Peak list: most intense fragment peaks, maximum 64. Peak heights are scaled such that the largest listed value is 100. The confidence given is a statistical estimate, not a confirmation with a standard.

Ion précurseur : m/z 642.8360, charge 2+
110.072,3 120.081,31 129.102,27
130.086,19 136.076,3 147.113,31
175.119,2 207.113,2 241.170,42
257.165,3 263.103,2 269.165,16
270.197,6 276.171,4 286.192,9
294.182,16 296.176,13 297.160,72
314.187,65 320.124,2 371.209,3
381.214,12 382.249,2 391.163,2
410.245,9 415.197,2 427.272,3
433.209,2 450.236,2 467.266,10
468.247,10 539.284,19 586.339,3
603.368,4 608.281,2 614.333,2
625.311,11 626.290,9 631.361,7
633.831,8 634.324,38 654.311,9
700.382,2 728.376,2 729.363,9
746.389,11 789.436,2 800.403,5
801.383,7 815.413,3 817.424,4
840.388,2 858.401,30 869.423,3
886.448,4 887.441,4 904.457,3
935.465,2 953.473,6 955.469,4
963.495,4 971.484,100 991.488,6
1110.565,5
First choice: no confident match
Precursor neutral mass: 1283.657 Da

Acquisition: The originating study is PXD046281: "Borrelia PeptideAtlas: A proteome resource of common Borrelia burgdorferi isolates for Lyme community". The sample was obtained from Borreliella burgdorferi. Sample conditions: run type: fraction series; strain: B31-5A4; extract: total proteome, high pH reversed-phase fractionation; fraction: fraction 9.